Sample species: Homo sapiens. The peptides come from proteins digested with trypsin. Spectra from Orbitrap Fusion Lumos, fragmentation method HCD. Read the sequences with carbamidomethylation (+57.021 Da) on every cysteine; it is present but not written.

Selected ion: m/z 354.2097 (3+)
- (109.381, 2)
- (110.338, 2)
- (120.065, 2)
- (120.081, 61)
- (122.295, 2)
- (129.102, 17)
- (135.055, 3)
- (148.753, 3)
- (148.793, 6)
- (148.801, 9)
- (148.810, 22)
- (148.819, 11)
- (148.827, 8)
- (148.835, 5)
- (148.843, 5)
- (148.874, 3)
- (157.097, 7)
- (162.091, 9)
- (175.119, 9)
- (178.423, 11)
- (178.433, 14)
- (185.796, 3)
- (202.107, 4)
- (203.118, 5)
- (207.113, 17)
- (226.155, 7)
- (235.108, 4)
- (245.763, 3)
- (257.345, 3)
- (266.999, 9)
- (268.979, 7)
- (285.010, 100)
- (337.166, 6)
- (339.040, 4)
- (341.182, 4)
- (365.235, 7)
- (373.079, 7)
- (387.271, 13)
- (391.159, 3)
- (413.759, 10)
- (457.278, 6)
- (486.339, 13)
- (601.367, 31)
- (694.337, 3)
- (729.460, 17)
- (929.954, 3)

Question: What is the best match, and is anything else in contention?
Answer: FSPKDVLVR
Confidence: 99%

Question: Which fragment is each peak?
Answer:
  120.081 imm F
  601.367 y5+
  729.460 y6+
  207.113 a2+
  387.271 y3+
  486.339 y4+
  413.759 y7++
  175.119 y1+
  365.235 y6++
  457.278 y8++
  341.182 internal PKD
  235.108 b2+